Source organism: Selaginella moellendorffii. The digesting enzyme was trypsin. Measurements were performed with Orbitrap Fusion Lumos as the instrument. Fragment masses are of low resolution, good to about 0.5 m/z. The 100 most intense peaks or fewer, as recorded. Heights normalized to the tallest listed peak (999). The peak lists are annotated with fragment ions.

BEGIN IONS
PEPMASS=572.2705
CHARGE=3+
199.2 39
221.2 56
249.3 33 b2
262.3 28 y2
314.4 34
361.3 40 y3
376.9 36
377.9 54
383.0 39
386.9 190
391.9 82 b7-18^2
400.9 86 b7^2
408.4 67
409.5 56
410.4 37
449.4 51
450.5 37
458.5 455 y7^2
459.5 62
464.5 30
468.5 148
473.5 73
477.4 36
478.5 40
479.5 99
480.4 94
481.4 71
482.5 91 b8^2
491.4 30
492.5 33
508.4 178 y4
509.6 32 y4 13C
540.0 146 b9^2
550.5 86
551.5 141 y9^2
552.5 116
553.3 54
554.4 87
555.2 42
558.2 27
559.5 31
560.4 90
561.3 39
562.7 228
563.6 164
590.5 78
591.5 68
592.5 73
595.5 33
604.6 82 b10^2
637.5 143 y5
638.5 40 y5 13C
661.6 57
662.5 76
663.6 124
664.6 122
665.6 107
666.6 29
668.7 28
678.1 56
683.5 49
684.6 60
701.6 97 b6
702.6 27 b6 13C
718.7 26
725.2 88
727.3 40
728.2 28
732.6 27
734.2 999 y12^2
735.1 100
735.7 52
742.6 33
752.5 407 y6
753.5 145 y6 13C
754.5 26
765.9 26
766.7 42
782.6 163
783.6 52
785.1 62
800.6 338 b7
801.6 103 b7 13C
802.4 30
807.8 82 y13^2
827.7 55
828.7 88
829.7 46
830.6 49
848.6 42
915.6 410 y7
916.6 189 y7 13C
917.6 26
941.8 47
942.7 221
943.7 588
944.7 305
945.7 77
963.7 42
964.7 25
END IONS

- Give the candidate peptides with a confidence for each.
  TFVHESVYDEFVDK
Estimated probability: 99%